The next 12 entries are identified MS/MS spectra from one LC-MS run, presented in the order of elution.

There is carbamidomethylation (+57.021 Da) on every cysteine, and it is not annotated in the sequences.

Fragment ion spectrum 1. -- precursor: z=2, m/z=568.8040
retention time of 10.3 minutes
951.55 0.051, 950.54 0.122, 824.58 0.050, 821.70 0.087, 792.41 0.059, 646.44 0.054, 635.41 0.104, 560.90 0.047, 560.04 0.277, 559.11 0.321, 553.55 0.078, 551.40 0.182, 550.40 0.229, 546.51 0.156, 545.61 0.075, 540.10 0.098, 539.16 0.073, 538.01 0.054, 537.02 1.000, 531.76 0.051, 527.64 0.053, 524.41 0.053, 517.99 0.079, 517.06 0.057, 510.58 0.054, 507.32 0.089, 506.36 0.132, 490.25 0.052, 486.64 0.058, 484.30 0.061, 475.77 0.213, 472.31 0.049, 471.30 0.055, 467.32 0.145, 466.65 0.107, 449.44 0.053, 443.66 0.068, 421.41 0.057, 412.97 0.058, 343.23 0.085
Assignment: SVESVKNVM[Oxidation]K, probable, 90%
Chemical formula: C47H85N13O17S
Ion assignments:
951.55 0.051 "y_8 M+1", 950.54 0.122 "y_8", 824.58 0.050 "?", 821.70 0.087 "y_7", 792.41 0.059 "?", 646.44 0.054 "?", 635.41 0.104 "y_5", 560.90 0.047 "?", 560.04 0.277 "?", 559.11 0.321 "?", 553.55 0.078 "?", 551.40 0.182 "?", 550.40 0.229 "?", 546.51 0.156 "?", 545.61 0.075 "?", 540.10 0.098 "?", 539.16 0.073 "?", 538.01 0.054 "?", 537.02 1.000 "?", 531.76 0.051 "?", 527.64 0.053 "?", 524.41 0.053 "?", 517.99 0.079 "?", 517.06 0.057 "?", 510.58 0.054 "?", 507.32 0.089 "?", 506.36 0.132 "?", 490.25 0.052 "y_4-NH3", 486.64 0.058 "?", 484.30 0.061 "b_5-H2O", 475.77 0.213 "y_8^2+", 472.31 0.049 "?", 471.30 0.055 "?", 467.32 0.145 "?", 466.65 0.107 "?", 449.44 0.053 "?", 443.66 0.068 "?", 421.41 0.057 "?", 412.97 0.058 "?", 343.23 0.085 "?"

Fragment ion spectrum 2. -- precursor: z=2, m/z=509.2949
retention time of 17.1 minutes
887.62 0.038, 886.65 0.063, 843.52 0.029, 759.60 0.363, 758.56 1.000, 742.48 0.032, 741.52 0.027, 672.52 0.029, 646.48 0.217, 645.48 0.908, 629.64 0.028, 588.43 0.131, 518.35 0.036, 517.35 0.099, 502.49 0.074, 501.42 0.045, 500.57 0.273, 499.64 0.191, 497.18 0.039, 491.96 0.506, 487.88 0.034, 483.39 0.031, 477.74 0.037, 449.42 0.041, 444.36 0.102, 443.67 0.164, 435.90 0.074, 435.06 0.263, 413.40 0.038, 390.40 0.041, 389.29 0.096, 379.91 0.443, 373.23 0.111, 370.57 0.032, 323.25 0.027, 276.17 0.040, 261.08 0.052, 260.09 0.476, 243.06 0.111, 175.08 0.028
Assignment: MQIGAKLTR, secure, 99%
Chemical formula: C43H80N14O12S
Ion assignments:
887.62 0.038 "y_8 M+1", 886.65 0.063 "y_8", 843.52 0.029 "b_8", 759.60 0.363 "y_7 M+1", 758.56 1.000 "y_7", 742.48 0.032 "b_7", 741.52 0.027 "y_7-NH3", 672.52 0.029 "?", 646.48 0.217 "y_6 M+1", 645.48 0.908 "y_6", 629.64 0.028 "?", 588.43 0.131 "y_5", 518.35 0.036 "y_4 M+1", 517.35 0.099 "y_4", 502.49 0.074 "?", 501.42 0.045 "?", 500.57 0.273 "parent-H2O^2+", 499.64 0.191 "?", 497.18 0.039 "?", 491.96 0.506 "?", 487.88 0.034 "?", 483.39 0.031 "b_5-H2O", 477.74 0.037 "?", 449.42 0.041 "?", 444.36 0.102 "?", 443.67 0.164 "y_8^2+", 435.90 0.074 "?", 435.06 0.263 "y_8-H2O^2+", 413.40 0.038 "?", 390.40 0.041 "?", 389.29 0.096 "y_3", 379.91 0.443 "y_7^2+", 373.23 0.111 "b_3", 370.57 0.032 "?", 323.25 0.027 "y_6^2+", 276.17 0.040 "y_2", 261.08 0.052 "?", 260.09 0.476 "b_2", 243.06 0.111 "b_2-NH3", 175.08 0.028 "y_1"

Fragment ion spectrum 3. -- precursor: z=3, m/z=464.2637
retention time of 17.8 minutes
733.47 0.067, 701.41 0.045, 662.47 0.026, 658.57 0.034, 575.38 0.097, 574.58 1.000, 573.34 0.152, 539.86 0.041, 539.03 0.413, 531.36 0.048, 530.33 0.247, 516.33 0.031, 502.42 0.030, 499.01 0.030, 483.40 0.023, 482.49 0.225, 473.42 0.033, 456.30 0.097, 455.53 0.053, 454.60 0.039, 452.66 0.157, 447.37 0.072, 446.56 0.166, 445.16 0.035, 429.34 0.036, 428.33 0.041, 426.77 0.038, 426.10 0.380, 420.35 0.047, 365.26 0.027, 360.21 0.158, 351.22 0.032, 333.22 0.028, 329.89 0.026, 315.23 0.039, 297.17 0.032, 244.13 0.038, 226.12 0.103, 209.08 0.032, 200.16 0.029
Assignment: DKALAYAKGIGGAR, secure, 99%
Chemical formula: C61H103N19O18
Ion assignments:
733.47 0.067 "b_7", 701.41 0.045 "?", 662.47 0.026 "b_6", 658.57 0.034 "y_7", 575.38 0.097 "?", 574.58 1.000 "y_12^2+", 573.34 0.152 "b_12^2+", 539.86 0.041 "?", 539.03 0.413 "y_11^2+", 531.36 0.048 "y_6 M+1", 530.33 0.247 "y_6", 516.33 0.031 "b_10^2+", 502.42 0.030 "?", 499.01 0.030 "?", 483.40 0.023 "?", 482.49 0.225 "y_10^2+", 473.42 0.033 "y_5", 456.30 0.097 "y_5-NH3", 455.53 0.053 "?", 454.60 0.039 "?", 452.66 0.157 "?", 447.37 0.072 "?", 446.56 0.166 "y_9^2+", 445.16 0.035 "?", 429.34 0.036 "?", 428.33 0.041 "b_4", 426.77 0.038 "?", 426.10 0.380 "y_13^3+", 420.35 0.047 "?", 365.26 0.027 "y_8^2+", 360.21 0.158 "y_4", 351.22 0.032 "?", 333.22 0.028 "?", 329.89 0.026 "y_7^2+", 315.23 0.039 "b_3", 297.17 0.032 "b_3-H2O", 244.13 0.038 "b_2", 226.12 0.103 "b_2-H2O", 209.08 0.032 "?", 200.16 0.029 "?"

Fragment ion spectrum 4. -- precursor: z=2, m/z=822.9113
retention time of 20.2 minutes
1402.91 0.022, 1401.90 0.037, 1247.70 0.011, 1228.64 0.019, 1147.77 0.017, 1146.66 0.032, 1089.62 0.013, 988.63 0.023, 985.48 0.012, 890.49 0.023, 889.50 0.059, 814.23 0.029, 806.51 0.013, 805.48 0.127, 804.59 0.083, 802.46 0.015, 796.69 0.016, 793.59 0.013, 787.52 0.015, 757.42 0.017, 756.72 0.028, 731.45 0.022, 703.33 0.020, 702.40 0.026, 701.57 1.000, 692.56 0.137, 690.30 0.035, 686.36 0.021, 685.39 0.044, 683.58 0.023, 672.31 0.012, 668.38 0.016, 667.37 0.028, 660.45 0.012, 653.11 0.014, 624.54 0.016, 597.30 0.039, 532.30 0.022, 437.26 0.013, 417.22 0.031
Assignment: NEPGTGTVSAAKDLER, secure, 99%
Chemical formula: C67H113N21O27
Ion assignments:
1402.91 0.022 "y_14 M+1", 1401.90 0.037 "y_14", 1247.70 0.011 "?", 1228.64 0.019 "b_13", 1147.77 0.017 "y_11 M+1", 1146.66 0.032 "y_11", 1089.62 0.013 "?", 988.63 0.023 "y_9", 985.48 0.012 "b_11", 890.49 0.023 "y_8 M+1", 889.50 0.059 "y_8", 814.23 0.029 "?", 806.51 0.013 "?", 805.48 0.127 "?", 804.59 0.083 "?", 802.46 0.015 "y_7", 796.69 0.016 "?", 793.59 0.013 "?", 787.52 0.015 "?", 757.42 0.017 "?", 756.72 0.028 "?", 731.45 0.022 "y_6", 703.33 0.020 "?", 702.40 0.026 "?", 701.57 1.000 "y_14^2+", 692.56 0.137 "y_14-H2O^2+", 690.30 0.035 "?", 686.36 0.021 "?", 685.39 0.044 "?", 683.58 0.023 "?", 672.31 0.012 "?", 668.38 0.016 "?", 667.37 0.028 "?", 660.45 0.012 "y_5", 653.11 0.014 "?", 624.54 0.016 "?", 597.30 0.039 "?", 532.30 0.022 "y_4", 437.26 0.013 "?", 417.22 0.031 "y_3"

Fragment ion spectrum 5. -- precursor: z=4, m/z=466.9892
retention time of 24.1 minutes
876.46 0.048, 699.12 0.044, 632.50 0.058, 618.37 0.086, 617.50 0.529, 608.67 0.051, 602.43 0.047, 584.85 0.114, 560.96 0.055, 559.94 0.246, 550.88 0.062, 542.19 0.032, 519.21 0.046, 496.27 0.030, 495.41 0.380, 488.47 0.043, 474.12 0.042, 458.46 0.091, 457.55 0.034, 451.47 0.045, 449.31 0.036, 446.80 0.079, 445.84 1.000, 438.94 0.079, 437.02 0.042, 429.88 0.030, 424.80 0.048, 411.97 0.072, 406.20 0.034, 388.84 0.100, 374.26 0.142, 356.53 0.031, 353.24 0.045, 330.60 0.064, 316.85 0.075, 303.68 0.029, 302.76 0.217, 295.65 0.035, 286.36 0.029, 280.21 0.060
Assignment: LKNLYDEVNADESAKR, secure, 99%
Chemical formula: C79H129N23O29
Ion assignments:
876.46 0.048 "?", 699.12 0.044 "?", 632.50 0.058 "b_5", 618.37 0.086 "?", 617.50 0.529 "y_11^2+", 608.67 0.051 "?", 602.43 0.047 "?", 584.85 0.114 "y_15^3+", 560.96 0.055 "?", 559.94 0.246 "y_10^2+", 550.88 0.062 "?", 542.19 0.032 "?", 519.21 0.046 "?", 496.27 0.030 "?", 495.41 0.380 "y_9^2+", 488.47 0.043 "b_8^2+", 474.12 0.042 "?", 458.46 0.091 "?", 457.55 0.034 "?", 451.47 0.045 "?", 449.31 0.036 "?", 446.80 0.079 "?", 445.84 1.000 "y_8^2+", 438.94 0.079 "?", 437.02 0.042 "?", 429.88 0.030 "?", 424.80 0.048 "?", 411.97 0.072 "?", 406.20 0.034 "?", 388.84 0.100 "y_7^2+", 374.26 0.142 "y_3", 356.53 0.031 "?", 353.24 0.045 "?", 330.60 0.064 "?", 316.85 0.075 "?", 303.68 0.029 "?", 302.76 0.217 "?", 295.65 0.035 "?", 286.36 0.029 "?", 280.21 0.060 "?"

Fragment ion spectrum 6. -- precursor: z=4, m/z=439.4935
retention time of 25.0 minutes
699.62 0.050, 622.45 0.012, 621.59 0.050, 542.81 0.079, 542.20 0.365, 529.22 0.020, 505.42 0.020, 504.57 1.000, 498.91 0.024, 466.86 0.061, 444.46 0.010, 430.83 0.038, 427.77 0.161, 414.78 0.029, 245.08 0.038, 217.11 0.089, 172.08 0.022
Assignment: MIIGVPKEIKNNENR, probable, 90%
Chemical formula: C75H131N23O23S
Ion assignments:
699.62 0.050 "y_12^2+", 622.45 0.012 "?", 621.59 0.050 "y_10^2+", 542.81 0.079 "?", 542.20 0.365 "y_14^3+", 529.22 0.020 "?", 505.42 0.020 "?", 504.57 1.000 "y_13^3+", 498.91 0.024 "?", 466.86 0.061 "y_12^3+", 444.46 0.010 "?", 430.83 0.038 "?", 427.77 0.161 "?", 414.78 0.029 "y_10^3+", 245.08 0.038 "b_2", 217.11 0.089 "a_2", 172.08 0.022 "?"

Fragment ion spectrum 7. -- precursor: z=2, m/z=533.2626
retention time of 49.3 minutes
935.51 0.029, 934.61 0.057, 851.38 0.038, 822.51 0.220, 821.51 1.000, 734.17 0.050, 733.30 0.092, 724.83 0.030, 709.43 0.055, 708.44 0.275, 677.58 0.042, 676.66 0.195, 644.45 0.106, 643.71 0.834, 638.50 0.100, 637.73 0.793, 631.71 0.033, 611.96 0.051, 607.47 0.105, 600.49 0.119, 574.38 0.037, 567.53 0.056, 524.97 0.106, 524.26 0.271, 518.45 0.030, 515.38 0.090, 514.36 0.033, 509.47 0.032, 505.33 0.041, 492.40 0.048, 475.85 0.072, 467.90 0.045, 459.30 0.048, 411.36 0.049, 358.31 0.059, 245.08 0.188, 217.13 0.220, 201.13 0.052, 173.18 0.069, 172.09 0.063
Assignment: MILTDWMR, secure, 99%
Chemical formula: C47H76N12O12S2
Ion assignments:
935.51 0.029 "y_7 M+1", 934.61 0.057 "y_7", 851.38 0.038 "?", 822.51 0.220 "y_6 M+1", 821.51 1.000 "y_6", 734.17 0.050 "?", 733.30 0.092 "?", 724.83 0.030 "?", 709.43 0.055 "y_5 M+1", 708.44 0.275 "y_5", 677.58 0.042 "?", 676.66 0.195 "?", 644.45 0.106 "?", 643.71 0.834 "?", 638.50 0.100 "?", 637.73 0.793 "?", 631.71 0.033 "?", 611.96 0.051 "?", 607.47 0.105 "y_4", 600.49 0.119 "?", 574.38 0.037 "b_5", 567.53 0.056 "?", 524.97 0.106 "?", 524.26 0.271 "parent-H2O^2+", 518.45 0.030 "?", 515.38 0.090 "?", 514.36 0.033 "?", 509.47 0.032 "?", 505.33 0.041 "?", 492.40 0.048 "y_3", 475.85 0.072 "?", 467.90 0.045 "y_7^2+", 459.30 0.048 "b_4", 411.36 0.049 "y_6^2+", 358.31 0.059 "b_3", 245.08 0.188 "b_2", 217.13 0.220 "a_2", 201.13 0.052 "?", 173.18 0.069 "?", 172.09 0.063 "?"

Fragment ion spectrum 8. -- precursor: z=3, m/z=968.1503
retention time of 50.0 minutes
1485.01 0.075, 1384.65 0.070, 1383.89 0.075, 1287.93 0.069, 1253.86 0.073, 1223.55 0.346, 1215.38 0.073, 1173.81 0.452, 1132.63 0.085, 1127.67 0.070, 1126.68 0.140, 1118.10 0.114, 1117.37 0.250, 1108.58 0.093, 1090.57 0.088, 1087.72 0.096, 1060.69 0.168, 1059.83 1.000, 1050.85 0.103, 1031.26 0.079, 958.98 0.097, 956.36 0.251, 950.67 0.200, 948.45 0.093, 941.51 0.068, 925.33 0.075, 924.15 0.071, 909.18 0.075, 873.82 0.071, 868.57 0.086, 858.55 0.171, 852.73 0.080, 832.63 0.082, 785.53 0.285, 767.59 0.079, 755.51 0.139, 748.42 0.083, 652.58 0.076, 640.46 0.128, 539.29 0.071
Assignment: ETVKVIDGPFANFTGSIEEIDYDKSK, secure, 99%
Chemical formula: C130H200N30O45
Ion assignments:
1485.01 0.075 "y_13", 1384.65 0.070 "?", 1383.89 0.075 "y_12", 1287.93 0.069 "?", 1253.86 0.073 "b_12-H2O", 1223.55 0.346 "y_22^2+", 1215.38 0.073 "?", 1173.81 0.452 "y_21^2+", 1132.63 0.085 "?", 1127.67 0.070 "y_9 M+1", 1126.68 0.140 "y_9", 1118.10 0.114 "?", 1117.37 0.250 "y_20^2+", 1108.58 0.093 "?", 1090.57 0.088 "?", 1087.72 0.096 "?", 1060.69 0.168 "?", 1059.83 1.000 "y_19^2+", 1050.85 0.103 "y_19-H2O^2+", 1031.26 0.079 "y_18^2+", 958.98 0.097 "?", 956.36 0.251 "?", 950.67 0.200 "?", 948.45 0.093 "?", 941.51 0.068 "?", 925.33 0.075 "y_25^3+", 924.15 0.071 "?", 909.18 0.075 "y_16^2+", 873.82 0.071 "y_15^2+", 868.57 0.086 "y_7", 858.55 0.171 "y_23^3+", 852.73 0.080 "?", 832.63 0.082 "b_16^2+", 785.53 0.285 "b_7", 767.59 0.079 "b_7-H2O", 755.51 0.139 "y_6", 748.42 0.083 "?", 652.58 0.076 "b_6-H2O", 640.46 0.128 "y_5", 539.29 0.071 "?"

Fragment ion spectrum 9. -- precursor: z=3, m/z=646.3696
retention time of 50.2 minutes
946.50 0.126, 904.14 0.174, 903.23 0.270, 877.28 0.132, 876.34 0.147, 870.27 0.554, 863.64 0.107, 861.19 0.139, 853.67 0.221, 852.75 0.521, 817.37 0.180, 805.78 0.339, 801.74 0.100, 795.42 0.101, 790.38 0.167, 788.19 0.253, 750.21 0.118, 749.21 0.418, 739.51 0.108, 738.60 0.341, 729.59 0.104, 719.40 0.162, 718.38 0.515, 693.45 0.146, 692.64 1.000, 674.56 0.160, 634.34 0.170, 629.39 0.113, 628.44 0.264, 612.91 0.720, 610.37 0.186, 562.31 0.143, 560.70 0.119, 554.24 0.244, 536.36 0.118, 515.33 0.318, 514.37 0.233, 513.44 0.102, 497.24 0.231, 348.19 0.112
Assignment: TPELLPVLKEVGVVDSGGK, secure, 99%
Chemical formula: C87H149N21O28
Ion assignments:
946.50 0.126 "y_10", 904.14 0.174 "?", 903.23 0.270 "?", 877.28 0.132 "?", 876.34 0.147 "?", 870.27 0.554 "y_17^2+", 863.64 0.107 "b_8", 861.19 0.139 "?", 853.67 0.221 "?", 852.75 0.521 "?", 817.37 0.180 "y_9", 805.78 0.339 "y_16^2+", 801.74 0.100 "?", 795.42 0.101 "b_15^2+", 790.38 0.167 "?", 788.19 0.253 "?", 750.21 0.118 "?", 749.21 0.418 "y_15^2+", 739.51 0.108 "?", 738.60 0.341 "?", 729.59 0.104 "?", 719.40 0.162 "y_8 M+1", 718.38 0.515 "y_8", 693.45 0.146 "?", 692.64 1.000 "y_14^2+", 674.56 0.160 "?", 634.34 0.170 "?", 629.39 0.113 "?", 628.44 0.264 "?", 612.91 0.720 "y_18^3+", 610.37 0.186 "b_11^2+", 562.31 0.143 "y_6", 560.70 0.119 "b_10^2+", 554.24 0.244 "b_5", 536.36 0.118 "?", 515.33 0.318 "?", 514.37 0.233 "?", 513.44 0.102 "?", 497.24 0.231 "?", 348.19 0.112 "y_4"

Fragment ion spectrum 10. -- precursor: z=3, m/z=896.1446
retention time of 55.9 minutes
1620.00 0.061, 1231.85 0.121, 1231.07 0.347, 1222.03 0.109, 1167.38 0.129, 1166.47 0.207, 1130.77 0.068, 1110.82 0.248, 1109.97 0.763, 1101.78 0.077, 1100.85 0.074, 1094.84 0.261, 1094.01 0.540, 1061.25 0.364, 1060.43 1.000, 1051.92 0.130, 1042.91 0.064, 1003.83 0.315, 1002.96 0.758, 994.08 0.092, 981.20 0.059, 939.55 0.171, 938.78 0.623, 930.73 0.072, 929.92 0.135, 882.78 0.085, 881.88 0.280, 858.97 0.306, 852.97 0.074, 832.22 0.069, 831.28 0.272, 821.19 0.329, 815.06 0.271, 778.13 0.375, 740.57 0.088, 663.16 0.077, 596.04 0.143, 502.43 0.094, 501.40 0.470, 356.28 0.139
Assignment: ILEIVDKNTPMLEAFREADNVLR, probable, 90%
Chemical formula: C118H196N32O37S
Ion assignments:
1620.00 0.061 "?", 1231.85 0.121 "?", 1231.07 0.347 "y_21^2+", 1222.03 0.109 "y_21-H2O^2+ or y_21-NH3^2+", 1167.38 0.129 "?", 1166.47 0.207 "y_20^2+", 1130.77 0.068 "?", 1110.82 0.248 "?", 1109.97 0.763 "y_19^2+", 1101.78 0.077 "?", 1100.85 0.074 "y_19-H2O^2+", 1094.84 0.261 "?", 1094.01 0.540 "b_19^2+", 1061.25 0.364 "?", 1060.43 1.000 "y_18^2+", 1051.92 0.130 "?", 1042.91 0.064 "?", 1003.83 0.315 "?", 1002.96 0.758 "y_17^2+", 994.08 0.092 "?", 981.20 0.059 "?", 939.55 0.171 "?", 938.78 0.623 "y_16^2+", 930.73 0.072 "?", 929.92 0.135 "y_16-NH3^2+ or y_16-H2O^2+", 882.78 0.085 "?", 881.88 0.280 "y_15^2+", 858.97 0.306 "?", 852.97 0.074 "?", 832.22 0.069 "?", 831.28 0.272 "y_14^2+", 821.19 0.329 "y_21^3+", 815.06 0.271 "?", 778.13 0.375 "y_20^3+", 740.57 0.088 "?", 663.16 0.077 "?", 596.04 0.143 "y_10^2+", 502.43 0.094 "y_4 M+1", 501.40 0.470 "y_4", 356.28 0.139 "b_3"

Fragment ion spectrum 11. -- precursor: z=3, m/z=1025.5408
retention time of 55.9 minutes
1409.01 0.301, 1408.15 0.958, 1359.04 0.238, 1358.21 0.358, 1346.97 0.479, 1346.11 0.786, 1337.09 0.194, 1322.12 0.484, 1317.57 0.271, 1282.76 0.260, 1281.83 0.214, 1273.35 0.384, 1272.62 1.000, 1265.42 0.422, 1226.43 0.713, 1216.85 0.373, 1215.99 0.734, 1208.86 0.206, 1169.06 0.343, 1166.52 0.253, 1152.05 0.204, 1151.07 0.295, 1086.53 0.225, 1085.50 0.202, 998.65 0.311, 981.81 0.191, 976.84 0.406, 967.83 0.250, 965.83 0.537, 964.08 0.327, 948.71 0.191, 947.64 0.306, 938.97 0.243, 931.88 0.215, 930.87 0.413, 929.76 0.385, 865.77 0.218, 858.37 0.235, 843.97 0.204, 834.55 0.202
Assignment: GEVVGADEQISKPEISDLIKKVDTYVIE, probable, 90%
Chemical formula: C136H224N32O48
Ion assignments:
1409.01 0.301 "?", 1408.15 0.958 "b_26^2+", 1359.04 0.238 "?", 1358.21 0.358 "b_25^2+", 1346.97 0.479 "?", 1346.11 0.786 "y_24^2+", 1337.09 0.194 "?", 1322.12 0.484 "?", 1317.57 0.271 "y_23^2+", 1282.76 0.260 "a_13", 1281.83 0.214 "y_22^2+", 1273.35 0.384 "?", 1272.62 1.000 "?", 1265.42 0.422 "?", 1226.43 0.713 "b_23^2+", 1216.85 0.373 "?", 1215.99 0.734 "?", 1208.86 0.206 "?", 1169.06 0.343 "b_22^2+", 1166.52 0.253 "?", 1152.05 0.204 "?", 1151.07 0.295 "?", 1086.53 0.225 "?", 1085.50 0.202 "b_11", 998.65 0.311 "b_10", 981.81 0.191 "?", 976.84 0.406 "b_27^3+", 967.83 0.250 "?", 965.83 0.537 "?", 964.08 0.327 "?", 948.71 0.191 "?", 947.64 0.306 "?", 938.97 0.243 "b_26^3+", 931.88 0.215 "?", 930.87 0.413 "?", 929.76 0.385 "?", 865.77 0.218 "?", 858.37 0.235 "?", 843.97 0.204 "?", 834.55 0.202 "?"

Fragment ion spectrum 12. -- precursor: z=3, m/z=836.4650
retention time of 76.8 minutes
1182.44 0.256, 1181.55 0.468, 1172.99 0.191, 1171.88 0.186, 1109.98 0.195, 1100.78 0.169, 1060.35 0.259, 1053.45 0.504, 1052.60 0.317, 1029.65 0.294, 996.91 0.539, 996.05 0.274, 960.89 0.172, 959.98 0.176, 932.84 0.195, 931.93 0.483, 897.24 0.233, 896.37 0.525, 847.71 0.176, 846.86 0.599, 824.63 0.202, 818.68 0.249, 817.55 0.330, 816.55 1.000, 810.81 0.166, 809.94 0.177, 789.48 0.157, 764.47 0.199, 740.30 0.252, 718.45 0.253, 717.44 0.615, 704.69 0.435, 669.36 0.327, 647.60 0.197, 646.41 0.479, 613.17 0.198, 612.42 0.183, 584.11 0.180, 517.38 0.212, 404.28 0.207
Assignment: AIVVQEAQKQAGIAANVVAEINDR, probable, 90%
Chemical formula: C107H183N33O36
Ion assignments:
1182.44 0.256 "?", 1181.55 0.468 "?", 1172.99 0.191 "?", 1171.88 0.186 "?", 1109.98 0.195 "b_22^2+", 1100.78 0.169 "y_10 or b_22-H2O^2+", 1060.35 0.259 "?", 1053.45 0.504 "?", 1052.60 0.317 "b_21^2+", 1029.65 0.294 "y_9", 996.91 0.539 "?", 996.05 0.274 "b_20^2+", 960.89 0.172 "?", 959.98 0.176 "?", 932.84 0.195 "?", 931.93 0.483 "b_19^2+", 897.24 0.233 "?", 896.37 0.525 "b_18^2+", 847.71 0.176 "?", 846.86 0.599 "b_17^2+", 824.63 0.202 "?", 818.68 0.249 "?", 817.55 0.330 "y_7 M+1", 816.55 1.000 "y_7", 810.81 0.166 "?", 809.94 0.177 "?", 789.48 0.157 "?", 764.47 0.199 "?", 740.30 0.252 "b_15^2+", 718.45 0.253 "y_6 M+1", 717.44 0.615 "y_6", 704.69 0.435 "b_14^2+", 669.36 0.327 "b_13^2+", 647.60 0.197 "y_5 M+1", 646.41 0.479 "y_5", 613.17 0.198 "?", 612.42 0.183 "b_12^2+ or a_6", 584.11 0.180 "b_11^2+", 517.38 0.212 "y_4", 404.28 0.207 "y_3"

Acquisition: Source organism: Bacillus subtilis subsp. subtilis str. 168. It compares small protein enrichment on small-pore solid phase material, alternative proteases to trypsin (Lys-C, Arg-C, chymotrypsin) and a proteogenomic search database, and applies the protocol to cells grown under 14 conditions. Sample conditions: strain: 168 trp+; material: cells (intracellular proteins); extract: Arg-C digest; method: LTQ Orbitrap Elite, CID. Proteins were digested with trypsin. Fragmentation method: CID. Expect fragment mass errors of up to 0.5 m/z.